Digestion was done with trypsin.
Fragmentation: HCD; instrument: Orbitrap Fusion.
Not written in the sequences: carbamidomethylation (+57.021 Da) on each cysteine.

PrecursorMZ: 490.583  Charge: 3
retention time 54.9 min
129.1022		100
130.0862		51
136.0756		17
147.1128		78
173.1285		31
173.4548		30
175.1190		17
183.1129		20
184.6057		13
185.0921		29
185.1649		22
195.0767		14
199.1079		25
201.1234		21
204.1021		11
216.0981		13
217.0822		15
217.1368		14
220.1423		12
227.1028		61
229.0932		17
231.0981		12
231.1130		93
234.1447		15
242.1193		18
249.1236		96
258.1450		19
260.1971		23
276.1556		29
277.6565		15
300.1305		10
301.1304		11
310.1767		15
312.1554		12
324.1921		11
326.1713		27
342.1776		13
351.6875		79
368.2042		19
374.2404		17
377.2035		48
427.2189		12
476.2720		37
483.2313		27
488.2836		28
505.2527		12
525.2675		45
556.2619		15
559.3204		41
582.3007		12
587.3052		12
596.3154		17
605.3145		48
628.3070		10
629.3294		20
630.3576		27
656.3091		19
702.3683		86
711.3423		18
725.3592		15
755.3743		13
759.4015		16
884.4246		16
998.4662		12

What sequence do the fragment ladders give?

The neutral mass of the precursor (m/z 490.583, 3+) is 1468.727 Da.

y ladder (C-terminus first), start = water + proton (19.018):
y1 147.1128: +128.0950 = K
y2 260.1971: +113.0843 = L/I
y3 374.2404: +114.0433 = N
y4 488.2836: +114.0432 = N
y5 559.3204: +71.0368 = A
y6 630.3576: +71.0372 = A
y7 759.4015: +129.0439 = E
Gap between the last y ion and the whole peptide (MH+): 710.33 = an unread stretch

b ladder from the N-terminus, baseline proton = 1.007:
b 483.2313: +482.2240 = an unread stretch
b 582.3007: +99.0694 = V
b 711.3423: +129.0416 = E

The steps fix (482.2240 Da)VEEAANNLK, where a mass stands for residues that they leave open. Mass does not tell L from I, so L stands for either.

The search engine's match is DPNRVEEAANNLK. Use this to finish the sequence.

The gap of 482.2240 is DPNR, calculated 482.224.
Total: 1468.727 Da calculated, 1468.727 Da from the precursor.

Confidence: 0.99
Peak assignments: y1 = 147.1128, y2 = 260.1971, y3 = 374.2404, y4 = 488.2836, y5 = 559.3204, y6 = 630.3576, y7 = 759.4015, y11++ = 629.3294, b4 = 483.2313, b4++ = 242.1193, b5 = 582.3007, b6 = 711.3423, y1-H2O = 129.1022, y1-NH3 = 130.0862, b2-H2O = 195.0767, a2 = 185.0921, ANN internal = 300.1305, NNL internal = 342.1776, PNR internal = 368.2042, PNRVE internal = 596.3154, PNRVEE internal = 725.3592